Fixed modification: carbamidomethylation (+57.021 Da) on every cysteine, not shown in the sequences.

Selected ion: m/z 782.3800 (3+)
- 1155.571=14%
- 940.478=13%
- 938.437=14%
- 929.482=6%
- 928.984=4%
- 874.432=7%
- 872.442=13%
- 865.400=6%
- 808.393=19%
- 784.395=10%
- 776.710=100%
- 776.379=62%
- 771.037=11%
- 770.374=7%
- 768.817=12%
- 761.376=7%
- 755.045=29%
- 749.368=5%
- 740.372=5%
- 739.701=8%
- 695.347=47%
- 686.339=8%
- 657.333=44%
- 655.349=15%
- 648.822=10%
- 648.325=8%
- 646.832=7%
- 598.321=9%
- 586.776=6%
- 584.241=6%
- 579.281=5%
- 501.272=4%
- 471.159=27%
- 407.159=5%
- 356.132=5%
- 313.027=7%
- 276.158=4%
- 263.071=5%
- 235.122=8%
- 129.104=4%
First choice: EPM(+15.99)DLKPEPHSQGVEGPPQEK
Confidence: 0.99
Chemical formula: C100H157N27O36S; Precursor error: +7.5 ppm; Matched intensity: 70%; From protein: E3 ubiquitin-protein ligase RNF25 (RNF25, Q96BH1); Organism: Homo sapiens
Peak labels:
ion	m/z
y2+	276.158
y4+	501.272
y5+	598.321
y6+	655.349
y7+	784.395
y9+	940.478
y11+	1155.571
y13++	695.347
y15++	808.393
y16++	872.442
y17++	928.984
y1-H2O+	129.104
y13-H2O++	686.339
b3-H2O+	356.132
b4-H2O+	471.159
b5-H2O+	584.241
b8-H2O+	938.437
b10-H2O++	586.776
b16-H2O++	865.400
precursor-H2O+++	776.379
precursor-NH3+++	776.710
int(PH)	235.122
int(M(+15.99)D)	263.071
y17++ 13C	929.482

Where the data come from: The sample is from Homo sapiens. The protease here was trypsin. Fragmentation mode: HCD.